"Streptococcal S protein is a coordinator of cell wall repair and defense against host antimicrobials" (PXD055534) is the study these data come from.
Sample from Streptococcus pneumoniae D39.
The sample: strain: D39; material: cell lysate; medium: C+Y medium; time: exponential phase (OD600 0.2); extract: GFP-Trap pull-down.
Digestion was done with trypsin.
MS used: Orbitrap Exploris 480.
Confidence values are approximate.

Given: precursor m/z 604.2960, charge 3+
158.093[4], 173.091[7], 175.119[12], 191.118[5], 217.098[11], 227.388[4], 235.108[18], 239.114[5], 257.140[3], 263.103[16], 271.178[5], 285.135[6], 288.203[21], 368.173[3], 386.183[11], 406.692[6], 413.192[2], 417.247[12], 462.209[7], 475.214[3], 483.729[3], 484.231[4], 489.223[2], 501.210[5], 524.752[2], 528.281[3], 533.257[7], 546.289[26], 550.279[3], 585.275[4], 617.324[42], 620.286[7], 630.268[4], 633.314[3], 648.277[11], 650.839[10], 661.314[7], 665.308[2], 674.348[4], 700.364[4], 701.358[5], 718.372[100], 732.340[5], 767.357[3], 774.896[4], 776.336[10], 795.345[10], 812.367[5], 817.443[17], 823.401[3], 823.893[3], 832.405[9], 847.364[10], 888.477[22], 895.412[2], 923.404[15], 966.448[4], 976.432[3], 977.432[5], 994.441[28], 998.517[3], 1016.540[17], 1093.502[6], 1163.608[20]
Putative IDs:
* FDFTHFQAVTAEELR (near certain)
Modifications: none | Theoretical neutral mass: 1809.8686 Da | Error: -1.3 ppm | Protein's organism: Streptococcus pneumoniae | Order not shown by the fragments: none
Fragment annotation:
  158.093 y1-NH3
  173.091 internal-TA
  175.119 y1
  235.108 a2
  239.114 internal-TH
  257.140 internal-HF-CO
  263.103 b2
  271.178 y2-NH3
  285.135 internal-HF
  288.203 y2
  368.173 internal-FTH-H2O
  386.183 internal-FTH
  413.192 internal-HFQ
  417.247 y3
  462.209 b7++
  484.231 internal-HFQA
  501.210 internal-DFTH
  528.281 y4-H2O
  546.289 y4
  617.324 y5
  620.286 a5
  630.268 b5-H2O
  648.277 b5
  650.839 y11++
  700.364 y6-H2O
  701.358 y12++
  718.372 y6
  774.896 y13++
  795.345 b6
  817.443 y7
  823.401 y14-H2O++
  823.893 y14-NH3++
  832.405 y14++
  888.477 y8
  895.412 a7
  923.404 b7
  966.448 a8
  976.432 b8-H2O
  994.441 b8
  998.517 y9-H2O
  1016.540 y9
  1093.502 b9
  1163.608 y10